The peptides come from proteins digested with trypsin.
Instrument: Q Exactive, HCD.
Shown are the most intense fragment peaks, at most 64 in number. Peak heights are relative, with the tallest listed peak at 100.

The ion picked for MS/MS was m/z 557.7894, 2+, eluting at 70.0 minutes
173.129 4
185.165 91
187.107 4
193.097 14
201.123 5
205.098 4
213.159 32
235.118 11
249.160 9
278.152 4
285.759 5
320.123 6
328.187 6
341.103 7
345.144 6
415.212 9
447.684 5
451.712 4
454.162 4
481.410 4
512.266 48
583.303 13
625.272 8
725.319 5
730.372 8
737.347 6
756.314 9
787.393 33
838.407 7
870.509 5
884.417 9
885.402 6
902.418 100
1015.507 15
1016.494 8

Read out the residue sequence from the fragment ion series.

Converting the precursor at m/z 557.7894 (2+) to neutral mass gives 1113.564 Da.

From a start of water plus a proton (19.018), the y ions read from the C-terminal end:
y2 278.152: +259.134 = a gap, perhaps K + M
y3 415.212: +137.060 = H
y4 512.266: +97.054 = P
y5 583.303: +71.037 = A
y6 730.372: +147.069 = F
y7 787.393: +57.021 = G
y8 902.418: +115.025 = D
y9 1015.507: +113.089 = L/I
Subtracting the last y ion from MH+: 99.06 = V

b ladder, read from the N-terminal end, beginning with a proton (1.007):
b2 213.159: +212.152 = a gap, perhaps L/I + V
b3 328.187: +115.028 = D

These singly charged ions give only part of the sequence: VLDGFAPH[gap 259.134]. L = Leu or Ile.

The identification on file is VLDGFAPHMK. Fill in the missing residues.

259.134 Da is MK, whose residues add up to 259.135.
Peptide mass: 1113.564 Da (calculated).

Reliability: 99%
Peak assignments:
y8: 902.418
a2: 185.165
y4: 512.266
y7: 787.393
b2: 213.159
y9: 1015.507
y5: 583.303
int. PH: 235.118
y8-18: 884.417
y3: 415.212
y6: 730.372
b3: 328.187
int. DGF: 320.123
y2: 278.152
y8^2: 451.712
int. GF: 205.098